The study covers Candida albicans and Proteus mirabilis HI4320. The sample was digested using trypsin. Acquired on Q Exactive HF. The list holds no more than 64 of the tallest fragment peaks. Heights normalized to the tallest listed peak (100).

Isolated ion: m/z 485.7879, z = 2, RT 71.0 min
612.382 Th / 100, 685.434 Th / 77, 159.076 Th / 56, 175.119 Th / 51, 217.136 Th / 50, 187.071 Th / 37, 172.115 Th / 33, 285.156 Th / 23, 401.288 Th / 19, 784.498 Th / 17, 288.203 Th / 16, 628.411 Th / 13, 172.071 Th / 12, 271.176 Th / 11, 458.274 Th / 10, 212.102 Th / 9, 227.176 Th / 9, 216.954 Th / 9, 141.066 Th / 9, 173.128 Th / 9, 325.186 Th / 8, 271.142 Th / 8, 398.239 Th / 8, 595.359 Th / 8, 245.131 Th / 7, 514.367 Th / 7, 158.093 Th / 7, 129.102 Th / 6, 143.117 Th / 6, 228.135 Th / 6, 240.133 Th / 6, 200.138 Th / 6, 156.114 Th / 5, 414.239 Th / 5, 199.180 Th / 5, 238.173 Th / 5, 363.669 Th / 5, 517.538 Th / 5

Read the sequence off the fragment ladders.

The neutral mass is 969.561 Da for the 2+ precursor at m/z 485.7879.

Stepping through the y ions from the C-terminus, beginning from water plus a proton (19.018):
y1 175.119: +156.101 = R
y2 288.203: +113.084 = L/I
y3 401.288: +113.085 = L/I
y4 514.367: +113.079 = L/I
y5 628.411: +114.044 = N
y6 685.434: +57.023 = G
y7 784.498: +99.064 = V
The last y ion falls 186.07 short of MH+, which corresponds to a mass that would fit W, or A + D, or E + G

That gives [186.07 Da]VGNLLLR; these steps do not settle the rest. Leu and Ile weigh the same, so both are written L.

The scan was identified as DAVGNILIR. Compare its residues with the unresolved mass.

186.07: DA, 186.064 by calculation
Its calculated mass is 969.561 Da, and the precursor gives 969.561.

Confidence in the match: very strong, 99%
Peak labels:
y6: 685.434
a2: 159.076
y1: 175.119
b2: 187.071
internal-GNI: 285.156
y3: 401.288
y7: 784.498
y2: 288.203
y5: 628.411
internal-GN: 172.071
y2-NH3: 271.176
internal-IL: 227.176
internal-VGN: 271.142
internal-GNIL: 398.239
y4: 514.367
y1-NH3: 158.093
internal-NI: 228.135
internal-NI-CO: 200.138
internal-IL-CO: 199.180